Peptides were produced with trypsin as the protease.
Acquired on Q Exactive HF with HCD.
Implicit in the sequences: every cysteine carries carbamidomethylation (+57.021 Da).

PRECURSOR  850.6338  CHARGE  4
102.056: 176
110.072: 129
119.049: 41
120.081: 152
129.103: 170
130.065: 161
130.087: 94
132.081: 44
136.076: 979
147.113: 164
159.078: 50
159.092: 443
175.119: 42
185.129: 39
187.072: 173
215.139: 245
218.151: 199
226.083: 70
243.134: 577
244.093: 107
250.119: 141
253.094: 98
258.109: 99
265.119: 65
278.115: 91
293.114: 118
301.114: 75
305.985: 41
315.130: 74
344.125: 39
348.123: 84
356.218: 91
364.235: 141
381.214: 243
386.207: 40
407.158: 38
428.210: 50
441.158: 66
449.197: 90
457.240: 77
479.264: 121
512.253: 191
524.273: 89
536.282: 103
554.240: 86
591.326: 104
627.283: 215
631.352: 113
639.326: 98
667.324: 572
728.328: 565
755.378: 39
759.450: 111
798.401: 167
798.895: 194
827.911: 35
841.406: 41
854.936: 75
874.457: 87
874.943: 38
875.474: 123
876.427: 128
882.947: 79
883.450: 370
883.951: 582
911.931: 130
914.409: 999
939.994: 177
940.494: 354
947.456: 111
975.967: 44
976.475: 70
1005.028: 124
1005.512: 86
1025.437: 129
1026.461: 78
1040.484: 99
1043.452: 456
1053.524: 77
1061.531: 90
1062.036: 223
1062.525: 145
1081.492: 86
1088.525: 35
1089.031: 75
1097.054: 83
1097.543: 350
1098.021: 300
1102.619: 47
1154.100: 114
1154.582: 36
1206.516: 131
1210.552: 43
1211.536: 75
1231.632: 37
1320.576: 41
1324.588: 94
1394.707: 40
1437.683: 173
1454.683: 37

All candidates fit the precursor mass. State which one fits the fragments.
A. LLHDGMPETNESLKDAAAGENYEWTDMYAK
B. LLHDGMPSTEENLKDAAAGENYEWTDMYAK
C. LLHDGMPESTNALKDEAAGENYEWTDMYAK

B fits best.

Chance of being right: 0.99
Peak annotations:
147.113 y1
218.151 y2
381.214 y3
512.253 y4
627.283 y5
728.328 y6
914.409 y7
1043.452 y8
1206.516 y9
1320.576 y10
364.235 b3
479.264 b4
536.282 b5
667.324 b6
1081.492 b10
1210.552 b11
1324.588 b12
1437.683 b13
876.427 b16++
911.931 b17++
947.456 b18++
975.967 b19++
1040.484 b20++
129.103 y1-H2O
130.087 y1-NH3
449.197 y7-NH3++
1025.437 y8-H2O
639.326 a6
159.078 DA-CO internal
187.072 DA internal
226.083 EN-H2O internal
244.093 EN internal
250.119 NY-CO internal
253.094 HD internal
258.109 DAA internal
265.119 YE-CO internal
278.115 NY internal
293.114 YE internal
301.114 GEN internal
348.123 TDM internal
386.207 KDAA internal
407.158 ENY internal
441.158 HDGM internal
102.056 E immonium
110.072 H immonium
136.076 Y immonium
159.092 W immonium
976.475 b19++ isotope